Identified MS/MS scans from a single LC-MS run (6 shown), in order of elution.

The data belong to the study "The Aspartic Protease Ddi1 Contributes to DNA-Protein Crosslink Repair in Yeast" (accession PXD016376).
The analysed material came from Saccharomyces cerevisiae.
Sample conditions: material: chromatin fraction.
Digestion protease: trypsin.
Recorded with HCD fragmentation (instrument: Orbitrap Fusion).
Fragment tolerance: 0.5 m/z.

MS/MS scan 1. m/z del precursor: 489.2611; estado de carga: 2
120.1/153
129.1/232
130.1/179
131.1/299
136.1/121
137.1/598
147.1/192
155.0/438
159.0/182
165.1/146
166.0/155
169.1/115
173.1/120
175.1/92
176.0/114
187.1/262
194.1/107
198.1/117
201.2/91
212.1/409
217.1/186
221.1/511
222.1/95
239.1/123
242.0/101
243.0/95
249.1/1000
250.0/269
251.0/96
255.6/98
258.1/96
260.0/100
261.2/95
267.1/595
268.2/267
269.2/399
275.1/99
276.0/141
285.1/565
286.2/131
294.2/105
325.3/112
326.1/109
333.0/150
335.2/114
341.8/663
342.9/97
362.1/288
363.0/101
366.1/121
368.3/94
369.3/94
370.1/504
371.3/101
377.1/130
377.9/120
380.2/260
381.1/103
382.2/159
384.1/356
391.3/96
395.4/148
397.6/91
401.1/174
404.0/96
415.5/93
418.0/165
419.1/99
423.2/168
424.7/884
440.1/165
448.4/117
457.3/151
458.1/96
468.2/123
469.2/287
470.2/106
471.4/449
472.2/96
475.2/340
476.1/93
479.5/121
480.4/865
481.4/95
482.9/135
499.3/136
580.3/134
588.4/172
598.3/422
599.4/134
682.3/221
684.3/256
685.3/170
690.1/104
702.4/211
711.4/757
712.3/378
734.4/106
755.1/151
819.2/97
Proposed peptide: EHLEVTGGK(+8) (confidence 99%)
Chemical formula: C35[13C]6H68N10[15N]2O15 | Theoretical neutral mass: 976.5069 Da
Identified fragments: 137.1 -> y1-H2O+ | 155.0 -> y1+ | 194.1 -> y2-H2O+ | 212.1 -> y2+ | 239.1 -> a2+ | 249.1 -> b2-H2O+ | 267.1 -> b2+ | 269.2 -> y3+ | 362.1 -> b3-H2O+ | 363.0 -> b3-H2O+ iso1 | 370.1 -> y4+ | 371.3 -> y4+ iso1 | 380.2 -> b3+ | 424.7 -> y8++ | 469.2 -> y5+ | 470.2 -> y5+ iso1 | 480.4 -> p-H2O++ | 580.3 -> y6-H2O+ or a5+ | 598.3 -> y6+ | 599.4 -> y6+ iso1 | 711.4 -> y7+ | 712.3 -> y7+ iso1

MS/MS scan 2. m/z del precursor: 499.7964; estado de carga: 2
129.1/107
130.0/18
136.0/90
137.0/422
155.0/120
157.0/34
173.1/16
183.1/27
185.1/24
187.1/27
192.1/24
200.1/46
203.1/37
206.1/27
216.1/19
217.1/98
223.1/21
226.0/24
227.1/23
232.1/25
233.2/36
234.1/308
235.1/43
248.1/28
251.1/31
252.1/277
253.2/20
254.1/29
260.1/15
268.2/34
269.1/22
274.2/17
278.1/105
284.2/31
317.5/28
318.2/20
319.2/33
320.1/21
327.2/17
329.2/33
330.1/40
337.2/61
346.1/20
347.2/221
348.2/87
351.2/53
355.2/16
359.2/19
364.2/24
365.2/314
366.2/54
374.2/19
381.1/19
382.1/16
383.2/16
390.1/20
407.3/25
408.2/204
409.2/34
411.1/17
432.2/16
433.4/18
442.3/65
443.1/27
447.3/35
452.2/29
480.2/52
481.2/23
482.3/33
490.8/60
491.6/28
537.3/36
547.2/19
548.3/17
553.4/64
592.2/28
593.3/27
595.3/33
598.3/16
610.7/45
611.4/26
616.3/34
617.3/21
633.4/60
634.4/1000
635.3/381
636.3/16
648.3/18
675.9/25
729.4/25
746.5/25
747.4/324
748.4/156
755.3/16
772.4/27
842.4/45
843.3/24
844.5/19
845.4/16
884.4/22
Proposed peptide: DK(+8)LPEGPVK(+8) (confidence 99%)
Chemical formula: C32[13C]12H75N7[15N]4O14 | Theoretical neutral mass: 997.5779 Da
Identified fragments: 137.0 -> y1-H2O+ | 155.0 -> y1+ | 234.1 -> b2-H2O+ | 252.1 -> b2+ | 254.1 -> y2+ | 337.2 -> a3+ | 347.2 -> b3-H2O+ | 351.2 -> y3+ | 365.2 -> b3+ | 366.2 -> b3+ iso1 | 408.2 -> y4+ | 409.2 -> y4+ iso1 | 537.3 -> y5+ | 616.3 -> y6-H2O+ | 634.4 -> y6+ | 635.3 -> y6+ iso1 | 729.4 -> y7-H2O+ | 747.4 -> y7+ | 748.4 -> y7+ iso1

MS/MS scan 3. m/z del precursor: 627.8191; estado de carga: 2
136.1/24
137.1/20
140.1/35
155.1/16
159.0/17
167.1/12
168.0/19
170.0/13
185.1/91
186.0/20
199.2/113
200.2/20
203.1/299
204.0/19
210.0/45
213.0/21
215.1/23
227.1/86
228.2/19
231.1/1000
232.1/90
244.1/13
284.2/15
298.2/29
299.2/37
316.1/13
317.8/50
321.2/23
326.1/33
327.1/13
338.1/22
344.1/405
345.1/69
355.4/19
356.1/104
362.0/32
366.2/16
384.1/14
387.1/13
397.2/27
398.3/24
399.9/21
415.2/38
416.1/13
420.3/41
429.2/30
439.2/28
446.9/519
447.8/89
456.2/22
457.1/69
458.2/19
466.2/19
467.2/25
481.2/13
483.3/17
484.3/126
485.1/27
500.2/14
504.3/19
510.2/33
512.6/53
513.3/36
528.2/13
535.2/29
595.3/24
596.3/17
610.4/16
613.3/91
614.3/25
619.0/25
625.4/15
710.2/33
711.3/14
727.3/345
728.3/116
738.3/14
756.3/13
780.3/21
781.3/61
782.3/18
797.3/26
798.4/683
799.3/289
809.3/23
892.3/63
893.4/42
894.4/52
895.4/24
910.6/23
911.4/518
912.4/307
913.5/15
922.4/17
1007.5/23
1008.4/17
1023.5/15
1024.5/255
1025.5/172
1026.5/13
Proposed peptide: TEILANEQGNR(+10) (confidence 99%)
Chemical formula: C44[13C]6H85N13[15N]4O20 | Theoretical neutral mass: 1253.6239 Da
Identified fragments: 185.1 -> y1+ | 203.1 -> a2+ | 213.0 -> b2-H2O+ | 231.1 -> b2+ | 299.2 -> y2+ | 326.1 -> b3-H2O+ | 338.1 -> y3-H2O+ | 344.1 -> b3+ | 356.1 -> y3+ | 429.2 -> a4+ | 439.2 -> b4-H2O+ | 456.2 -> y8++ | 457.1 -> b4+ | 458.2 -> b4+ iso1 | 467.2 -> y4-NH3+ | 484.3 -> y4+ | 485.1 -> y4+ iso1 | 510.2 -> b5-H2O+ | 595.3 -> y5-H2O+ | 613.3 -> y5+ | 710.2 -> y6-NH3+ | 711.3 -> y6-NH3+ iso1 | 727.3 -> y6+ | 728.3 -> y6+ iso1 | 780.3 -> y7-H2O+ | 781.3 -> y7-NH3+ | 782.3 -> y7-NH3+ iso1 | 798.4 -> y7+ | 799.3 -> y7+ iso1 | 894.4 -> y8-NH3+ | 895.4 -> y8-NH3+ iso1 | 911.4 -> y8+ | 912.4 -> y8+ iso1 | 1007.5 -> y9-NH3+ | 1008.4 -> y9-NH3+ iso1 | 1024.5 -> y9+ | 1025.5 -> y9+ iso1

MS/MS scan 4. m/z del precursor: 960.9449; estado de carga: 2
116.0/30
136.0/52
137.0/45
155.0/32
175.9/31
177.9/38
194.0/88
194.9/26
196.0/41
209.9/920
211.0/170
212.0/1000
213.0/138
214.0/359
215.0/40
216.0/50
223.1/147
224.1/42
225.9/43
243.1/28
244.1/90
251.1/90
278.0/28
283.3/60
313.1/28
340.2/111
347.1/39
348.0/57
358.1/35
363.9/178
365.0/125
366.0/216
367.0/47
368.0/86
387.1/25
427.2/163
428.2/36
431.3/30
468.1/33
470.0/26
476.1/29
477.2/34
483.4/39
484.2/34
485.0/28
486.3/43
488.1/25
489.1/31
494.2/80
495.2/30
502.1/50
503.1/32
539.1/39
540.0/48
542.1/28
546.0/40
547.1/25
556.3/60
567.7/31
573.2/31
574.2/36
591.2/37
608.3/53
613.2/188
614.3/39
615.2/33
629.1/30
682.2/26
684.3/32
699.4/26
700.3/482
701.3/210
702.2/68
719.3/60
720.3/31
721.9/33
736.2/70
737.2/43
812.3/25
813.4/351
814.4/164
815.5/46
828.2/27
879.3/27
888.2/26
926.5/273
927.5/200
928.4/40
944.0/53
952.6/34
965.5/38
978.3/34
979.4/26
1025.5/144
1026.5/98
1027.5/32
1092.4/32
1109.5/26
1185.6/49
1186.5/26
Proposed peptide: SYNENQC(cam)VIISGESGAGK(+8) (confidence 99%)
Chemical formula: C72[13C]6H125N21[15N]2O31S | Theoretical neutral mass: 1919.8775 Da
Identified fragments: 136.0 -> imm Y | 212.0 -> y2+ | 223.1 -> a2+ | 251.1 -> b2+ | 283.3 -> y3+ | 340.2 -> y4+ | 347.1 -> b3-H2O+ | 348.0 -> b3-NH3+ | 427.2 -> y5+ | 428.2 -> y5+ iso1 | 476.1 -> b4-H2O+ | 477.2 -> b4-NH3+ | 494.2 -> b4+ | 495.2 -> b4+ iso1 | 556.3 -> y6+ | 591.2 -> b5-NH3+ | 608.3 -> b5+ | 613.2 -> y7+ | 614.3 -> y7+ iso1 | 700.3 -> y8+ | 701.3 -> y8+ iso1 | 719.3 -> b6-NH3+ | 720.3 -> b6-NH3+ iso1 | 813.4 -> y9+ | 814.4 -> y9+ iso1 | 879.3 -> b7-NH3+ | 926.5 -> y10+ | 927.5 -> y10+ iso1 | 978.3 -> b8-NH3+ | 979.4 -> b8-NH3+ iso1 | 1025.5 -> y11+ | 1026.5 -> y11+ iso1 | 1185.6 -> y12+ | 1186.5 -> y12+ iso1

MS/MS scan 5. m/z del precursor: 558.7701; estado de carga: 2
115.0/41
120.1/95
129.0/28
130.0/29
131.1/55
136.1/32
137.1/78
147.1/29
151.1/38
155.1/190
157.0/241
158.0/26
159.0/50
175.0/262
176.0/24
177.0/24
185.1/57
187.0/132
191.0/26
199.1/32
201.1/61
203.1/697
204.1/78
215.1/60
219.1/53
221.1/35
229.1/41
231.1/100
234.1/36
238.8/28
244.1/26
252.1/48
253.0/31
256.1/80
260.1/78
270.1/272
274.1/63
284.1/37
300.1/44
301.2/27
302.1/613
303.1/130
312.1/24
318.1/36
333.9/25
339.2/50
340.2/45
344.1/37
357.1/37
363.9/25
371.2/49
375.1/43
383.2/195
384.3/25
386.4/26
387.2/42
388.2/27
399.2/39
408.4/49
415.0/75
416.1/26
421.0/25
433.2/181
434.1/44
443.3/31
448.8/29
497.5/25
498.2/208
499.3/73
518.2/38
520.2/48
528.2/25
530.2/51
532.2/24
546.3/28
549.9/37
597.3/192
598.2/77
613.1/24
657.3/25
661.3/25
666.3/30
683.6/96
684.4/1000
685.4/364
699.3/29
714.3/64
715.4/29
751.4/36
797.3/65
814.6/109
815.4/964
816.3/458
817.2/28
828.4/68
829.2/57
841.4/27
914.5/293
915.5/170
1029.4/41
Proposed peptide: SDVMSVDIDK(+8) (confidence 99%)
Chemical formula: C39[13C]6H77N9[15N]2O19S | Theoretical neutral mass: 1115.5260 Da
Identified fragments: 137.1 -> y1-H2O+ | 155.1 -> y1+ | 175.0 -> a2+ | 185.1 -> b2-H2O+ | 203.1 -> b2+ | 252.1 -> y2-H2O+ | 270.1 -> y2+ | 274.1 -> a3+ | 284.1 -> b3-H2O+ | 302.1 -> b3+ | 383.2 -> y3+ | 384.3 -> y3+ iso1 | 415.0 -> b4-H2O+ | 416.1 -> b4-H2O+ iso1 | 433.2 -> b4+ | 434.1 -> b4+ iso1 | 498.2 -> y4+ | 499.3 -> y4+ iso1 | 520.2 -> b5+ | 597.3 -> y5+ | 598.2 -> y5+ iso1 | 684.4 -> y6+ | 685.4 -> y6+ iso1 | 797.3 -> y7-H2O+ | 815.4 -> y7+ | 816.3 -> y7+ iso1 | 914.5 -> y8+ | 915.5 -> y8+ iso1

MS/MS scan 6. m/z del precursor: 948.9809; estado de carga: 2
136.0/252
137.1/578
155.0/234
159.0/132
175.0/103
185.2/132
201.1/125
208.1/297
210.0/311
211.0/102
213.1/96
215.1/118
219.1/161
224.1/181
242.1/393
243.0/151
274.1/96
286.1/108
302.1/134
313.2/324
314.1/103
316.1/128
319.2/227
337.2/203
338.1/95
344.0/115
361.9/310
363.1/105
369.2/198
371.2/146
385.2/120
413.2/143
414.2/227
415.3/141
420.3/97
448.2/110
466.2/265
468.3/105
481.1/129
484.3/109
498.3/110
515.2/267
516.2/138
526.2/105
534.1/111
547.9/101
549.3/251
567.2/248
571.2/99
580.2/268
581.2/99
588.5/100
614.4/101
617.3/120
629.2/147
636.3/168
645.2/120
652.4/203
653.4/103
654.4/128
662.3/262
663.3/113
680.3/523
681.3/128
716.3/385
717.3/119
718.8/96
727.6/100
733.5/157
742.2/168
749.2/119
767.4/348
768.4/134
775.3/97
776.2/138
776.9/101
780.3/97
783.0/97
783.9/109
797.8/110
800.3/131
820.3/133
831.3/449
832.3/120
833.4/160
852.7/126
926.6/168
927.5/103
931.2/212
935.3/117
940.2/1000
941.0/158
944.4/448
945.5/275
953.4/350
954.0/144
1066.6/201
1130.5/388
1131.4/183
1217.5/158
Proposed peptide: K(+8)AEETISWLDSNTTASK(+8) (confidence 99%)
Chemical formula: C68[13C]12H129N17[15N]4O31 | Theoretical neutral mass: 1895.9447 Da
Identified fragments: 137.1 -> y1-H2O+ | 155.0 -> y1+ | 159.0 -> imm W | 208.1 -> b2+ | 224.1 -> y2-H2O+ | 242.1 -> y2+ | 313.2 -> y3+ | 319.2 -> b3-H2O+ | 337.2 -> b3+ | 414.2 -> y4+ | 448.2 -> b4-H2O+ | 466.2 -> b4+ | 515.2 -> y5+ | 567.2 -> b5+ | 629.2 -> y6+ | 652.4 -> a6+ | 662.3 -> b6-H2O+ | 680.3 -> b6+ | 681.3 -> b6+ iso1 | 716.3 -> y7+ | 717.3 -> y7+ iso1 | 749.2 -> b7-H2O+ | 767.4 -> b7+ | 768.4 -> b7+ iso1 | 831.3 -> y8+ | 832.3 -> y8+ iso1 | 940.2 -> p-H2O++ | 944.4 -> y9+ | 945.5 -> y9+ iso1 | 953.4 -> b8+ | 1066.6 -> b9+ | 1130.5 -> y10+ | 1131.4 -> y10+ iso1 | 1217.5 -> y11+